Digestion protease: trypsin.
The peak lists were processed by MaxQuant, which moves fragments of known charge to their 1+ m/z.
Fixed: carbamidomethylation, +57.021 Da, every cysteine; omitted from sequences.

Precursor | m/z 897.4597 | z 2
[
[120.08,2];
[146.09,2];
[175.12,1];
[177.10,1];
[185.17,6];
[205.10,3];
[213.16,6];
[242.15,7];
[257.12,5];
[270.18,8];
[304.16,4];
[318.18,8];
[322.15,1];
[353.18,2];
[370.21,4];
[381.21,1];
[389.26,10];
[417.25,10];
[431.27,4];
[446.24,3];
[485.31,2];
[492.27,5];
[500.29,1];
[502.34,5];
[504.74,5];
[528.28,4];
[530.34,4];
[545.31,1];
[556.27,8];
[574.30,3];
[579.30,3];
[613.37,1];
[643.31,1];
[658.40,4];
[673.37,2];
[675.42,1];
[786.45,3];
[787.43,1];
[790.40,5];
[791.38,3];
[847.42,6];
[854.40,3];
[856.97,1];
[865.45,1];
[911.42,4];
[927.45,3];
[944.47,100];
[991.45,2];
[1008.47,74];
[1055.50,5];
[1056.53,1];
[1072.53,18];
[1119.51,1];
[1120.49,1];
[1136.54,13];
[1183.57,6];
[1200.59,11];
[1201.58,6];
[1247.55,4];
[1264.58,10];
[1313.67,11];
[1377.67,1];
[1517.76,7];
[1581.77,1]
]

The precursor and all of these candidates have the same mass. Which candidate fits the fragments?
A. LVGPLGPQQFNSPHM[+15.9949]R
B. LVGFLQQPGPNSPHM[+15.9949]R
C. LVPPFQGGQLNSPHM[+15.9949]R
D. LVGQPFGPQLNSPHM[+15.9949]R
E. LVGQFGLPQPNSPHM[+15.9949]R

Which one? B, LVGFLQQPGPNSPHM[+15.9949]R. Match counts for b and y ions: 8 for A, 19 for B, 8 for C, 8 for D and 10 for E.

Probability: 0.99
Ion assignments: {"120.08": "immonium F", "175.12": "y1", "185.17": "a2", "213.16": "b2", "270.18": "b3", "304.16": "int(VGF)", "318.18": "int(GFL)", "322.15": "y2", "417.25": "b4", "446.24": "int(GFLQ)", "492.27": "y4-CH4SO", "502.34": "a5", "504.74": "y9²⁺", "530.34": "b5", "556.27": "y4", "579.30": "y5-CH4SO", "643.31": "y5", "658.40": "b6", "786.45": "b7", "790.40": "y7-CH4SO", "791.38": "y14²⁺", "847.42": "y8-CH4SO", "854.40": "y7", "911.42": "y8", "944.47": "y9-CH4SO", "991.45": "y9-NH3", "1008.47": "y9", "1072.53": "y10-CH4SO", "1119.51": "y10-NH3", "1136.54": "y10", "1200.59": "y11-CH4SO", "1247.55": "y11-NH3", "1264.58": "y11", "1313.67": "y12-CH4SO", "1377.67": "y12", "1517.76": "y14-CH4SO", "1581.77": "y14"}